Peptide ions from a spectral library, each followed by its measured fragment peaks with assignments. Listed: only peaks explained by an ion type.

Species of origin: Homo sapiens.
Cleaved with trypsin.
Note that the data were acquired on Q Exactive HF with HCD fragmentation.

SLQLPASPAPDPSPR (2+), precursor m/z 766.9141
173.129	23	a2
175.120	25	y1
201.124	27	b2
214.157	8	LQ-CO internal
238.120	6	PAS-H2O internal
242.152	9	LQ internal
256.130	13	PAS internal
272.172	7	y2
329.183	66	b3
369.213	6	LPAS internal
442.272	12	b4
456.259	76	y4
462.235	6	y9 2+
546.279	8	y11 2+
668.345	10	y6
836.427	27	y8
923.462	10	y9
994.505	7	y10
1091.553	100	y11
1204.643	9	y12
Confidence: high, 99%

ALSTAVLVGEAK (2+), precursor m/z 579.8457
84.046	11	immonium E-H2O
84.082	13	immonium K-NH3
86.097	100	immonium L/I
102.055	9	immonium E
129.103	22	y1-H2O
130.087	8	y1-NH3
147.114	20	y1
157.134	42	a2
185.130	23	b2
201.125	12	y2-NH3
254.152	6	b3-H2O
272.163	7	b3
404.218	12	y4
503.287	11	y5
616.369	14	y6
715.432	11	y7
786.464	8	y8
887.515	5	y9
974.566	12	y10
Confidence: high, 99%

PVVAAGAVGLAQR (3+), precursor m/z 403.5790
84.045	8	immonium Q-NH3
86.097	100	immonium L/I
101.071	5	immonium Q
112.087	5	immonium R-NH3
143.081	3	AA internal
143.118	22	VA-CO internal
158.092	5	y1-NH3
169.134	10	a2
171.113	7	VA internal
175.120	41	y1
197.130	13	b2
200.103	6	AQ internal
286.151	5	y2-NH3
296.199	12	b3
303.179	8	y2
367.232	5	b4
370.208	7	GLAQ internal
374.218	33	y3
438.269	5	b5
487.308	11	y4
495.297	19	b6
544.321	74	y5
566.331	19	b7
643.386	7	y6
Confidence: high, 99%

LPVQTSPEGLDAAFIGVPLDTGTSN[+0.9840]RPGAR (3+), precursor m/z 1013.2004
211.145	31	b2
228.135	7	VQ internal
278.670	14	y5 2+
310.215	12	b3
325.189	29	PVQ internal
400.235	12	y4
426.235	7	PVQT internal
438.276	20	b4
509.261	27	y10 2+
521.305	7	b5-H2O
539.320	11	b5
556.336	19	y5
608.345	12	b6-H2O
626.353	13	b6
671.842	25	y13 2+
749.889	10	y15 2+
806.413	6	y16 2+
915.490	8	y18 2+
950.991	40	y19 2+
1007.502	9	parent-NH3 3+
1008.513	15	y20 2+
1017.506	28	y10
1093.546	18	y22 2+
1206.588	100	y24 2+
1325.663	10	y13-NH3
1342.662	11	y13
Confidence: high, 98%

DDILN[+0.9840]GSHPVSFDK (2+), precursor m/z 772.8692
110.072	23	immonium H
120.082	16	immonium F
129.103	42	y1-H2O
130.087	18	y1-NH3
147.114	39	y1
231.063	28	b2
262.144	19	y2
316.150	26	a3
344.147	75	b3
496.244	24	y4
544.756	34	y10 2+
601.302	32	y11 2+
692.364	82	y6
763.858	17	parent-H2O 2+
764.367	20	parent-NH3 2+
853.390	12	b8
973.483	27	y9
1049.492	16	b10
1088.508	100	y10
1201.602	41	y11
Confidence: high, 99%